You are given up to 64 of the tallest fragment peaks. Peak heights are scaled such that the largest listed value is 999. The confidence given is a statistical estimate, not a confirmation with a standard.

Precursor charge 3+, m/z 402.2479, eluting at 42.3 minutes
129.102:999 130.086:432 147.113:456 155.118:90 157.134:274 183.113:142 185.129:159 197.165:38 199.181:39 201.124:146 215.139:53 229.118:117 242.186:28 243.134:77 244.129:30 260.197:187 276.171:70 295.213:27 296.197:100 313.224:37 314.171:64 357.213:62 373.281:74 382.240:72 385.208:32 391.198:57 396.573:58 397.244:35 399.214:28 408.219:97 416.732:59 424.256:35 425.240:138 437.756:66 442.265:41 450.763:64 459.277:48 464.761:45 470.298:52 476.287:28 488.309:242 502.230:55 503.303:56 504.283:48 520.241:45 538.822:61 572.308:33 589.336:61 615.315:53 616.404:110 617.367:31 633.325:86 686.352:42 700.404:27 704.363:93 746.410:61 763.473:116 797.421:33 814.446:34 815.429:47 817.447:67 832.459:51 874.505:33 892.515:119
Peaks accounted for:
ion	m/z
y1	147.113
y2	260.197
y3	373.281
y4	488.309
y5	616.404
y6	763.473
y6++	382.240
y7	892.515
y8++	503.303
y9++	538.822
b3	313.224
b4	442.265
b5	589.336
b7	832.459
b7++	416.732
y1-H2O	129.102
y1-NH3	130.086
y2-H2O	242.186
y4-H2O	470.298
y7-H2O	874.505
y7-H2O++	437.756
b2-NH3	183.113
b3-H2O	295.213
b3-NH3	296.197
b4-H2O	424.256
b4-NH3	425.240
b5-NH3	572.308
b6-NH3	700.404
b7-H2O	814.446
b7-NH3	815.429
b7-NH3++	408.219
b8-NH3++	464.761
precursor-NH3+++	396.573
internal AL-CO	157.134
internal AL	185.129
internal DI-CO	201.124
internal LE-CO	215.139
internal DI	229.118
internal LE	243.134
internal KD	244.129
internal FK	276.171
internal ALE	314.171
internal KDI	357.213
internal FKD	391.198
internal FKDI	504.283
internal EFKD	520.241
Sequence: KALEFKDIIK
How sure: 99%
Lower-ranked matches: none
Formula: C57H97N13O15 | Theoretical neutral mass: 1203.7227 Da | Precursor mass error: -0.7 ppm | Cleavages seen: 9 of 9 | Order taken from the database: none

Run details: Species listed for the study: Sulfurospirillum multivorans and Sulfurospirillum cavolei NBRC 109482. Conditions of this sample: material: cells; extract: crude extract, short SDS gel cleanup. The digesting enzyme was trypsin. Acquisition details: instrument Orbitrap Fusion, fragmentation HCD.